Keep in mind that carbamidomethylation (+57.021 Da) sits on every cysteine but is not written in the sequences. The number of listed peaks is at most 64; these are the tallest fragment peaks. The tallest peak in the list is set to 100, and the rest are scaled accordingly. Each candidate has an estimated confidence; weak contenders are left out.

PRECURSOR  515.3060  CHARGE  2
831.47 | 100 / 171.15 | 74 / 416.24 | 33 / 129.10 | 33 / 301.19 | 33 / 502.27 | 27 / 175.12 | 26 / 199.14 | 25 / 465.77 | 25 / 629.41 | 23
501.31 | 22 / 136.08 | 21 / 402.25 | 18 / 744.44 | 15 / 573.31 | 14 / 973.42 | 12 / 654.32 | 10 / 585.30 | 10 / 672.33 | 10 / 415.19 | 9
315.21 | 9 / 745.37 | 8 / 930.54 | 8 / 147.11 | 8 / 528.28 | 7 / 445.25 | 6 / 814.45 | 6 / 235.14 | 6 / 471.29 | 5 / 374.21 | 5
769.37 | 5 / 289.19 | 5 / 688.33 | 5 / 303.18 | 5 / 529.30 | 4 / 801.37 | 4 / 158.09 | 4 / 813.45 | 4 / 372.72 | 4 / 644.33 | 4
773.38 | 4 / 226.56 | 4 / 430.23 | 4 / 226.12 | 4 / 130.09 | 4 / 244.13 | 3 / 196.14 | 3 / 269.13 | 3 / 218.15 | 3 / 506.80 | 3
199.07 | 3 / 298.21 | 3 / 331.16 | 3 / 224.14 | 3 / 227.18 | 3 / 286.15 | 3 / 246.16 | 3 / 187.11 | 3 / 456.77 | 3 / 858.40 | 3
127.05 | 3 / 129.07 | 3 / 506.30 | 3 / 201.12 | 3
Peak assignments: 175.12 (y1 +R) | 303.18 (y2 +Q) | 402.25 (y3 +V) | 501.31 (y4 +V) | 629.41 (y5 +K) | 315.21 (y5^2+) | 744.44 (y6 +D) | 372.72 (y6^2+) | 831.47 (y7 +S) | 416.24 (y7^2+) | 930.54 (y8 +V) | 465.77 (y8^2+) | 199.14 (b2 +VV) | 529.30 (b5 +SDK) | 158.09 (y1-NH3) | 813.45 (y7-H2O) | 814.45 (y7-NH3) | 456.77 (y8-H2O^2+) | 171.15 (a2) | 506.30 (parent-H2O^2+) | 187.11 (VS internal) | 244.13 (DK internal) | 331.16 (SDK internal) | 430.23 (VSDK internal) | 506.80 (parent-H2O^2+ isotope)
Suggested sequence: VVSDKVVQR
Assignment confidence: 99%
PTMs: none; Theoretical neutral mass: 1028.5978 Da; Mass error: -0.4 ppm; Bonds covered: 8 of 8; Source protein: Cellobiose phosphorylase (Ferpe_0439, H9UAN6); Protein's organism: Fervidobacterium pennivorans; Stretches of unproven order: none

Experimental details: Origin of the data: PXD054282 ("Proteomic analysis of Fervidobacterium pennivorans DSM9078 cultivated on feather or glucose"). Source organism: Fervidobacterium pennivorans DSM 9078. Conditions of this sample: strain: DSM 9078; genome: CP003260. The protease used was trypsin. Data were collected on Orbitrap Exploris 480.